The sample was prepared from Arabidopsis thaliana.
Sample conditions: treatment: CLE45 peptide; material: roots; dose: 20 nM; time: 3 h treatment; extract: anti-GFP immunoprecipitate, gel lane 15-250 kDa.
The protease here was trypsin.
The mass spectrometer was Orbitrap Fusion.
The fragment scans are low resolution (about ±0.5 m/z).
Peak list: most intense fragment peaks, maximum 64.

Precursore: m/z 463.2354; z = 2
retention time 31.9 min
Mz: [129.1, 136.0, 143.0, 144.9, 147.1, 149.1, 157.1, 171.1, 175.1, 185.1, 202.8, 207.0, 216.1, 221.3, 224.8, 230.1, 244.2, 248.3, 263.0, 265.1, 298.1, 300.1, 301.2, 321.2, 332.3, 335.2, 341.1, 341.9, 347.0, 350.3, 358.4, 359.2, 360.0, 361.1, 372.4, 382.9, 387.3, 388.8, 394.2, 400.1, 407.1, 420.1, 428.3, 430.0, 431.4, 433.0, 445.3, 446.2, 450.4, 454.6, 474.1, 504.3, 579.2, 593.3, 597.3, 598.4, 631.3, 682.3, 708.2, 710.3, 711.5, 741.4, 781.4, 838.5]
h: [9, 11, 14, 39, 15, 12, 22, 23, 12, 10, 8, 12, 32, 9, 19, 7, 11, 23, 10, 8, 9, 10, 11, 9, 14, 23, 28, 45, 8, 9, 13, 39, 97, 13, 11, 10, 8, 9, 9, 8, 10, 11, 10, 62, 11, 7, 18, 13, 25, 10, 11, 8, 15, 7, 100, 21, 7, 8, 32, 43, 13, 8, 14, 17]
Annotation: y1-H2O (129.1), b2 (144.9), y1 (147.1), b3 (216.1), y2-H2O (230.1), y2 (248.3), y3 (335.2), y5 (597.3), y5 iso1 (598.4), y6 (710.3), y6 iso1 (711.5), y7 (781.4), y8 (838.5)
Hits:
1) SGAIFDSTK [0.99]
Molecular formula: C40H64N10O15
Calculated mass: 924.4553 Da
Precursor error: +1.1 ppm
Intensity explained: 30%
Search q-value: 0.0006